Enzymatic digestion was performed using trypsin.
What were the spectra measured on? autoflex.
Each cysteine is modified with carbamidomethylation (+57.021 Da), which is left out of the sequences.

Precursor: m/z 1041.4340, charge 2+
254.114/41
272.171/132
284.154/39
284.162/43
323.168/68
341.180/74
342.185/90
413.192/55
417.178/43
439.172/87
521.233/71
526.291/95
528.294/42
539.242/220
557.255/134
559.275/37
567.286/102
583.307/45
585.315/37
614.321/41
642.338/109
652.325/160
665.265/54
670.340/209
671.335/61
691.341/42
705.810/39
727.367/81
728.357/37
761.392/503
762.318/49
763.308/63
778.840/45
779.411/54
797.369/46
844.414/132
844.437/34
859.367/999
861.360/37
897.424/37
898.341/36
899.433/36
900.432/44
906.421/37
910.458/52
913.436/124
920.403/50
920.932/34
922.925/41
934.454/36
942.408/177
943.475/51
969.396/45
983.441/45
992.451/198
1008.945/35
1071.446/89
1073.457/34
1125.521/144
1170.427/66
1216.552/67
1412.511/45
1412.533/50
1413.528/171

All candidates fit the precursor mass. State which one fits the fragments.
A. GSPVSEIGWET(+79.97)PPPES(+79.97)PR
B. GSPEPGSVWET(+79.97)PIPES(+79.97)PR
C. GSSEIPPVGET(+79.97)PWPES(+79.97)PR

Answer: A (GSPVSEIGWET(+79.97)PPPES(+79.97)PR). How many b and y ions match? 13 for A, 5 for B and 5 for C.

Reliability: 0.99
Fragment ions: 272.17: y2, 284.16: int SPV, 323.17: b4-18, 341.18: b4, 439.17: y3, 539.24: b6-18, 557.26: b6, 567.29: y5-98, 583.31: int PVSEIG, 652.33: b7-18, 665.27: y5, 670.34: b7, 727.37: b8, 761.39: y7-98, 762.32: y6, 763.31: y12^2, 778.84: y13-98^2, 859.37: y7, 913.44: b9, 920.40: y16-98^2, 942.41: y8-98, 969.40: y16^2, 992.45: prec-98^2, 1071.45: y9-98, 1125.52: b11-98, 1412.53: y11